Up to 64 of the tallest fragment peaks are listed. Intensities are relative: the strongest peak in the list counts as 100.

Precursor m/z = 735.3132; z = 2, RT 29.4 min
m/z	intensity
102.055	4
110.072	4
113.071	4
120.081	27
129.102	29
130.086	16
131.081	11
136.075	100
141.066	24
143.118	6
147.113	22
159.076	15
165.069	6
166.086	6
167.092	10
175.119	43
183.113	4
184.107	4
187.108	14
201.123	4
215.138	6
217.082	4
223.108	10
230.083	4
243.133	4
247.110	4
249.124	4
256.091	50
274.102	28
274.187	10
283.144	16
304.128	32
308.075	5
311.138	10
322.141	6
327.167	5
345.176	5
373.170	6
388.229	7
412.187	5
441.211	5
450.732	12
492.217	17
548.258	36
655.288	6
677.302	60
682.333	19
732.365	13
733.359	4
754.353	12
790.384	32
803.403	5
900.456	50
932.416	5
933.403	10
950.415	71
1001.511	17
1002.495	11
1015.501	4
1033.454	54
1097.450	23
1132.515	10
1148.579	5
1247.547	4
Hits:
  GTDVM[+15.9949]C[+57.0215]IEC[+57.0215]NVR (99%)
Calculated mass: 1468.6109 Da; Precursor error: +0.7 ppm; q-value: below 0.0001; Protein: Carbamoyl phosphate synthase arginine-specific large chain (PHATRDRAFT_24195, B7GEG8); Position in protein: 1201-1212; Taxon: Phaeodactylum tricornutum; Order not fixed by the main ion series: G1-T2
Peak identities: y1 (175.119); y2 (274.187); y3 (388.229); y4 (548.258); y5 (677.302); y6 (790.384); y7 (950.415); y8 (1097.450); b2 (159.076); b3 (274.102); b4 (373.170); y8-CH4SO (1033.454); y9-CH4SO (1132.515); y10-CH4SO (1247.547); b2-H2O (141.066); b3-H2O (256.091); a2 (131.081); a4 (345.176); internal IE-CO (215.138); internal TD (217.082); internal IE (243.133); internal VM[+15.9949] (247.110); internal M[+15.9949]C[+57.0215] (308.075); immonium E (102.055)

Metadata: The sample originates from Phaeodactylum tricornutum. Recorded for this sample: material: cells. Digestion protease: trypsin. Source instrument: Q Exactive Plus.